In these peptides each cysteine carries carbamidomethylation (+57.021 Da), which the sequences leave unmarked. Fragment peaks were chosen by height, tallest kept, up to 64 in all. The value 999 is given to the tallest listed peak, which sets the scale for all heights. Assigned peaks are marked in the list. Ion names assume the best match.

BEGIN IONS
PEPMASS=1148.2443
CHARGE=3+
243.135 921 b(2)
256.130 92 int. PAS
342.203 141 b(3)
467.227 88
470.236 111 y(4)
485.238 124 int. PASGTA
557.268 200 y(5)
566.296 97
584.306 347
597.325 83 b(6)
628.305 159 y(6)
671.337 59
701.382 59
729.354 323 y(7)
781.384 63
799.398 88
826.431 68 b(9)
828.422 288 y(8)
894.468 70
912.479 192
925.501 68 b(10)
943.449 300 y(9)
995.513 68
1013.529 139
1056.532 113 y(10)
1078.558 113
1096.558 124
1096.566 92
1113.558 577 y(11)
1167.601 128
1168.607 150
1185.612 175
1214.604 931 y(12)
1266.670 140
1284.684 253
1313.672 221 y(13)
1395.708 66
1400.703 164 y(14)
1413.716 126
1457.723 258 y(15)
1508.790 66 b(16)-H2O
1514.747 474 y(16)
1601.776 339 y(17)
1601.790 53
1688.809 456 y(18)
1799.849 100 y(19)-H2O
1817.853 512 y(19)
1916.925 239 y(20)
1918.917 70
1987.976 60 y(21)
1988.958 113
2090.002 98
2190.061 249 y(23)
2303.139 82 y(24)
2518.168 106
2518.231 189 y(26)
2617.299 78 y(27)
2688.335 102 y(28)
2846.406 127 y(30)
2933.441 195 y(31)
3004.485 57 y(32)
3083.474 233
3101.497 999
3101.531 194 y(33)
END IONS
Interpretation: LEVPASGTAVSQLTTAVESSGGSVTGLDVTASGHEK, probability 0.99
Theoretical neutral mass: 3441.7111 Da
Mass error: -0.0 ppm
Matched intensity: 67%
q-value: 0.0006
Protein match: NAD-dependent malic enzyme (SRIMR7_25460, A0ABY3Z5E4)
Location: 15-50
Protein's organism: Streptomyces rimosus
Residues the ladder does not order: L1-E2, G7-T8, S11-Q12, G33-K36

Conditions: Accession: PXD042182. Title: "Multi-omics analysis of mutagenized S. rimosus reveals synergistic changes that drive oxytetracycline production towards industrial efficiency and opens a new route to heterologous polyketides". The biological source of the sample is Streptomyces rimosus subsp. rimosus. Glass-bead lysis in ammonium bicarbonate, trifluoroethanol, DTT/iodoacetamide, trypsin digestion, SepPak cleanup; nanoLC C18 67 min gradient on Q Exactive Plus, data-dependent top 10 HCD; MaxQuant label-free quantification. The sample: material: cells. The protease here was trypsin. These are deconvoluted peaks, so an ion of higher charge, the precursor included, can appear at its 1+ m/z.